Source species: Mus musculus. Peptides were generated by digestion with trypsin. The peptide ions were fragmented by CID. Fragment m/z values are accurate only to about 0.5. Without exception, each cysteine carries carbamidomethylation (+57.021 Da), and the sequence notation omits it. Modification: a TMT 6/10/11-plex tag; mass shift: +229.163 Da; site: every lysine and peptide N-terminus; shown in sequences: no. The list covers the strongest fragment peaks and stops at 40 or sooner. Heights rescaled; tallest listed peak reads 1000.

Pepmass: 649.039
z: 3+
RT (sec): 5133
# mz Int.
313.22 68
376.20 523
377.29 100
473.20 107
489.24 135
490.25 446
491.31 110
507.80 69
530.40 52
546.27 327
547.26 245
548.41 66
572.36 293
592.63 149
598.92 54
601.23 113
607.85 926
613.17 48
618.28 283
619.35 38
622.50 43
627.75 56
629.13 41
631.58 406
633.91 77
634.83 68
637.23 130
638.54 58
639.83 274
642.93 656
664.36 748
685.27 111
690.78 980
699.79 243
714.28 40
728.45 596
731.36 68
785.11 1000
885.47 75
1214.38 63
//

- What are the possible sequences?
  ENLVSLEEALQNK
Chance of being right: 0.99

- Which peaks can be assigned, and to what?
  [(376.20, "y1"), (490.25, "y2"), (618.28, "y3"), (731.36, "y4"), (473.20, "b2"), (685.27, "b4"), (885.47, "b6"), (507.80, "b7^2"), (572.36, "b8^2"), (607.85, "b9^2"), (664.36, "b10^2"), (728.45, "b11^2"), (601.23, "y3-NH3"), (714.28, "y4-NH3"), (598.92, "b9-H2O^2"), (785.11, "b12^2 or y12-H2O^2"), (642.93, "precursor-H2O^3"), (377.29, "y1 iso1"), (491.31, "y2 iso1"), (619.35, "y3 iso1")]

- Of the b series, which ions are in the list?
  b2, b4, b6, b7, b8, b9, b10 and b11.

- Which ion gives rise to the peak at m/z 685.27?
  The ion b4 gives the peak at m/z 685.27; it corresponds to the first 4 residues (ENLV), charge 1+.

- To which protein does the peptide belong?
  RB1-inducible coiled-coil protein 1 (Rb1cc1, Q9ESK9), residues 896 to 908.

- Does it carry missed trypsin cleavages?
  No, none.